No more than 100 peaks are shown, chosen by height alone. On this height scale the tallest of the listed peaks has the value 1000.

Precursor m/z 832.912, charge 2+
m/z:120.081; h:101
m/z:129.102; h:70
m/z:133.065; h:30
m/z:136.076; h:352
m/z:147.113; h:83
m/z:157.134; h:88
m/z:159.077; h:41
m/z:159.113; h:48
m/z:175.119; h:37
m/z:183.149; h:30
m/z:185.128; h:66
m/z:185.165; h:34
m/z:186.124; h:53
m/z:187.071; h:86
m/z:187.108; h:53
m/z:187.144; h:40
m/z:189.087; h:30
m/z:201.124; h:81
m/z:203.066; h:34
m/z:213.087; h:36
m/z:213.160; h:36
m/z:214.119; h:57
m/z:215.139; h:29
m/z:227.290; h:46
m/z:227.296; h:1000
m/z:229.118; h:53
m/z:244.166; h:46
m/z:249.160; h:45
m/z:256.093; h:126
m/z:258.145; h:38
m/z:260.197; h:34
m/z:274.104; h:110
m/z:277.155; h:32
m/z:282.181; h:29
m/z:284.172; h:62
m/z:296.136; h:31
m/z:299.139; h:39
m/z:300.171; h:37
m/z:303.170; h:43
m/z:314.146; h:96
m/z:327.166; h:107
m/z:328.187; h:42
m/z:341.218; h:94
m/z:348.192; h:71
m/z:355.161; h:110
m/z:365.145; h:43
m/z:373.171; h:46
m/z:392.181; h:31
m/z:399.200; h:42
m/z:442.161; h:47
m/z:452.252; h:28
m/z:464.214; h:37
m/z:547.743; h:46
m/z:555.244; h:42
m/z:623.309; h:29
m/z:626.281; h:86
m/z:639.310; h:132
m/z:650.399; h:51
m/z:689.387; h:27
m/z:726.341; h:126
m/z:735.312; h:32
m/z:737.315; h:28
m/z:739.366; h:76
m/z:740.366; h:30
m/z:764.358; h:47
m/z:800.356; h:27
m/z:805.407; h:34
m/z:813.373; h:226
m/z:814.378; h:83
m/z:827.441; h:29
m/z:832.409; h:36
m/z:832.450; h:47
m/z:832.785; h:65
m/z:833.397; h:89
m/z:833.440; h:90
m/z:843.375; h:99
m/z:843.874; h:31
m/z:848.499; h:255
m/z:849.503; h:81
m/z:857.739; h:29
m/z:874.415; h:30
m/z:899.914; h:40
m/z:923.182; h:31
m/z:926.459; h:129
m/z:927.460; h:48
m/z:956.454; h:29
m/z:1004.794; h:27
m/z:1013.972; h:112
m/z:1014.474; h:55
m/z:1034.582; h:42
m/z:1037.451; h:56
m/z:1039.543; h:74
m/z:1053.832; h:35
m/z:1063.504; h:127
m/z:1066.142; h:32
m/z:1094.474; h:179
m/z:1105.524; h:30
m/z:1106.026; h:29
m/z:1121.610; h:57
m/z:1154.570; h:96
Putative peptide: ALYYDLISSPDIHGT (near certain)
PTMs: none
Calculated monoisotopic mass: 1663.8094 Da
Backbone bonds with an ion: 9 of 14
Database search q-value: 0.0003
Protein's organism: Homo sapiens
Order not fixed by the main ion series: A1-L2, P10-I12, H13-T15
Fragment ions: 136.08 imm(Y) | 157.13 a2 | 159.08 y2-H2O | 185.13 b2 | 296.14 y3-H2O | 314.15 y3 | 348.19 b3 | 392.18 int. YDL | 442.16 int. YYD | 555.24 int. LYYD | 626.28 b5 | 639.31 y6 | 726.34 y7 | 739.37 b6 | 740.37 b6 isotope | 813.37 y8 | 814.38 y8 isotope | 926.46 y9 | 927.46 y9 isotope | 1039.54 y10 | 1154.57 y11

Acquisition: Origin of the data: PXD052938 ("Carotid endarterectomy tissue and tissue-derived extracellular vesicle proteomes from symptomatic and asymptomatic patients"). Sample origin: Homo sapiens. The proteins were cleaved with trypsin. Spectra were recorded on Orbitrap Exploris 480 using HCD fragmentation.